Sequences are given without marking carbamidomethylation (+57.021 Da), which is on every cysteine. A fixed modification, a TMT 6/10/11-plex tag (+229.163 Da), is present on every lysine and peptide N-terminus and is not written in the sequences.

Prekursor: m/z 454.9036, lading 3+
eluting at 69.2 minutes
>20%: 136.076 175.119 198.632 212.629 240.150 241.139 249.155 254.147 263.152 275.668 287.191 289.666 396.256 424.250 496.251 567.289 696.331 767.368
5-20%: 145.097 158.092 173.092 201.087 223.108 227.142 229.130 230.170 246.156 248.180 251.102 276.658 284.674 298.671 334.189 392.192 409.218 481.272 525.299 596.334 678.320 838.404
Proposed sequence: GHTAAEASYAR
Confidence in the match: confident
Mods: only the fixed ones
Calculated monoisotopic mass: 1361.6891 Da
Bonds covered: 10 of 10
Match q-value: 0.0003
Protein's organism: Homo sapiens
Measured neutral mass: 1361.689 Da
Order not shown by the fragments: none
Peak assignments: 254.147 (b3-H2O^2+); 424.250 (b2); 567.289 (y5); 212.629 (b2^2+); 263.152 (b3^2+); 767.368 (y7); 175.119 (y1); 287.191 (b1); 496.251 (y4); 396.256 (a2); 696.331 (y6); 289.666 (b4-H2O^2+); 136.076 (Imm-Y); 298.671 (b4^2+); 201.087 (internal-AE); 838.404 (y8); 229.130 (y2-NH3); 678.320 (y6-H2O); 173.092 (internal-TA); 334.189 (b5^2+); 223.108 (internal-SY-CO); 158.092 (y1-NH3); 230.170 (intact tag); 246.156 (y2); 409.218 (y3); 525.299 (b3); 145.097 (internal-TA-CO); 392.192 (y3-NH3); 251.102 (internal-SY); 596.334 (b4)

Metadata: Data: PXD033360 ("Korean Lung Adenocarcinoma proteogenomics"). Source organism: Homo sapiens. Experimental condition: material: lung tissue; clinical group: never-smoker lung adenocarcinoma without EGFR or ALK alteration; extract: tryptic peptides, high-pH reversed-phase fraction, global proteome; fraction: 18. The digest was prepared with trypsin. Peptides were fragmented with HCD and the spectra were recorded on Q Exactive.